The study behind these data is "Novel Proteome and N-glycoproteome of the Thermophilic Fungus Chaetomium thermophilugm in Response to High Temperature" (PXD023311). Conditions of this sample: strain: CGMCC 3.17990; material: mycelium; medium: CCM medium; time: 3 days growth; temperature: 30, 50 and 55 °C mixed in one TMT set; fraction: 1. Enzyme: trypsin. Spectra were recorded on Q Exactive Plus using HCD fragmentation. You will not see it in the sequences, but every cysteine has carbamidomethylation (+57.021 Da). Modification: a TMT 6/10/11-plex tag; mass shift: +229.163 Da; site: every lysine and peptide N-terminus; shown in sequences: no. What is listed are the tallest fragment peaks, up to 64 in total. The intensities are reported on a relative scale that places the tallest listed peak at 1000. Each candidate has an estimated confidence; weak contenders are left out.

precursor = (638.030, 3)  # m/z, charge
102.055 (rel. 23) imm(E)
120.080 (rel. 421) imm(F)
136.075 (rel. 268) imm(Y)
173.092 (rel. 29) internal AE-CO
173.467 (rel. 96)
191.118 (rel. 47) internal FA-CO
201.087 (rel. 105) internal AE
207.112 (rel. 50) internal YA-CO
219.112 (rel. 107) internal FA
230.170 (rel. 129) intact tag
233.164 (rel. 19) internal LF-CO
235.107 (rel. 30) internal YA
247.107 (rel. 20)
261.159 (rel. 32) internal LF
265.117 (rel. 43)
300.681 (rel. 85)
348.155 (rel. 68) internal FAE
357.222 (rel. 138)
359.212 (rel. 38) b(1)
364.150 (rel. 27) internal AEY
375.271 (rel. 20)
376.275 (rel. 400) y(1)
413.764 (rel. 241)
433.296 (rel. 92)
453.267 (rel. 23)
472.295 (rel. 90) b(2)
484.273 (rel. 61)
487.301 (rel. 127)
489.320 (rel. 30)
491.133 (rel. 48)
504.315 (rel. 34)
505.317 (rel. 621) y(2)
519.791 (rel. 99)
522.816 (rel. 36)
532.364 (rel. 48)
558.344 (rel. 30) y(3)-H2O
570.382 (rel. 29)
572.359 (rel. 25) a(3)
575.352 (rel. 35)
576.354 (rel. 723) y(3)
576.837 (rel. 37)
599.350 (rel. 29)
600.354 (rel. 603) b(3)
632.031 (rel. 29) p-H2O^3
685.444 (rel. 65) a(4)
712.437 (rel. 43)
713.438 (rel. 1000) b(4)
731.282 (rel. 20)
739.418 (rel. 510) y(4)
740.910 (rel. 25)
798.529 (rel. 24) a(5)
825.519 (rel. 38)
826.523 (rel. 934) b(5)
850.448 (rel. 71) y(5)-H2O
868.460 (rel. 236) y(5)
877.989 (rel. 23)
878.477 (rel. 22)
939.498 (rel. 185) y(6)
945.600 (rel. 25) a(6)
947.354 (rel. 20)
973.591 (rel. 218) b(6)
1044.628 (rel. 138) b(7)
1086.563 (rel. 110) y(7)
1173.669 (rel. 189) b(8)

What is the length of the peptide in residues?
Length: 12 residues.

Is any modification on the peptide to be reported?
No, nothing to report.

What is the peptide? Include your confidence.
1. EIQILFAEYAEK 99%

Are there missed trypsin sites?
Count: 0.

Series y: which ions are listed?
y1, y2, y3, y4, y5, y6 and y7.

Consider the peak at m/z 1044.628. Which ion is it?
m/z: 1044.628 | Ion: b(7) | Description: the first 7 residues (EIQILFA), charge 1+

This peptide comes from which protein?
THUMP domain-containing protein (CTHT_0048500, G0SB11, Chaetomium thermophilum), residues 60 to 71.